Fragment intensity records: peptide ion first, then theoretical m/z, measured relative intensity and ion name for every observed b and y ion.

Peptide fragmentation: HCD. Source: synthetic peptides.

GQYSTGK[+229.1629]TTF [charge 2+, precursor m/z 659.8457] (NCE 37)
166.086 14 y1+
186.087 100 b2+
267.134 8 y2+
349.151 10 b3+
725.440 16 y4+
782.461 62 y5+
883.509 62 y6+
951.510 10 b7+
970.541 94 y7+
1133.604 53 y8+

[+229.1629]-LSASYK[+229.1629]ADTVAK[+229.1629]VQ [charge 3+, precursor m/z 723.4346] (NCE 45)
147.076 22 y1+
246.145 6 y2+
343.254 88 b1+
430.286 74 b2+
501.323 49 b3+
554.842 18 b6++
588.355 61 b4+
590.361 12 b7++
603.403 31 y3+
647.874 100 b8++
674.440 43 y4+
698.398 35 b9++
747.932 19 b10++
751.419 29 b5+
773.508 10 y5+
783.451 13 b11++
870.009 8 y12++
874.556 23 y6+
989.583 9 y7+
1060.620 8 y8+
1108.677 4 b6+
1294.741 9 b8+
1395.788 5 b9+
1494.857 6 b10+

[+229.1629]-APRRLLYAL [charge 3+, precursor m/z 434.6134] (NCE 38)
132.102 100 y1+
203.139 43 y2+
277.684 11 b3++
301.207 27 b1+
355.735 30 b4++
366.202 3 y3+
412.277 14 b5++
468.819 41 b6++
501.316 11 y8++
550.351 46 b7++
554.361 5 b3+
585.869 11 b8++
748.472 5 y6+